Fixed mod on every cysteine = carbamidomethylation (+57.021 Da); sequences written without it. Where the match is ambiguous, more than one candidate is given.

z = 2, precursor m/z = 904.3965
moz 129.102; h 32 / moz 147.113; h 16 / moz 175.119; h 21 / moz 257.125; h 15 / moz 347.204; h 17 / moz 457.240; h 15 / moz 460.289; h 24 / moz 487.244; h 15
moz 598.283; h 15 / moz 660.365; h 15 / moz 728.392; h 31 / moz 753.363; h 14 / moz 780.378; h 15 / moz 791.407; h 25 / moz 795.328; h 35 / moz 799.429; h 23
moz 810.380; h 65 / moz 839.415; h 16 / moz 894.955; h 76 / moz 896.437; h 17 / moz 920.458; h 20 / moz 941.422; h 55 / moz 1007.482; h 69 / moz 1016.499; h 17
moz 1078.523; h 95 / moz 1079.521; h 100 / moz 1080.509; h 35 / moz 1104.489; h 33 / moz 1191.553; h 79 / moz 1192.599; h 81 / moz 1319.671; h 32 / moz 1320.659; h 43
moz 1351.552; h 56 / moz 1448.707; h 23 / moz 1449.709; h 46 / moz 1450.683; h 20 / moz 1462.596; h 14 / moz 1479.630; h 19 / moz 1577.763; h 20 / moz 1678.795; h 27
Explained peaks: 147.11 y1 +K, 753.36 y6, 810.38 y7 +G, 941.42 y8 +M, 1104.49 y9 +Y, 1351.55 y11 +CS, 457.24 b4, 129.10 y1-H2O, 1462.60 y12-NH3, 795.33 y13-H2O++
Possible peptides:
* LSQQCSYMGGCFLEK [firm, 99%]
PTMs: only the fixed ones
Molecular formula: C76H118N20O25S3
Theoretical neutral mass: 1806.7739 Da
Mass error: +2.5 ppm
Share of listed intensity explained: 24%
Cleavages seen: 6 of 14
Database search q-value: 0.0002
Protein match: Sarcalumenin (Srl, Q7TQ48)
Neutral mass: 1806.778 Da
Specificity: one end was not made by the enzyme

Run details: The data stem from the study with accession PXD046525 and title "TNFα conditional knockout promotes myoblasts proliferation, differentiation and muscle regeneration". Organism: Mus musculus. Sample conditions: material: primary myoblasts; genotype: floxed control (Tnf flox); time: 2 days differentiation; extract: cytoplasmic protein fraction. Protease: trypsin. The instrument in this experiment was Orbitrap Exploris 480; ions were fragmented by HCD.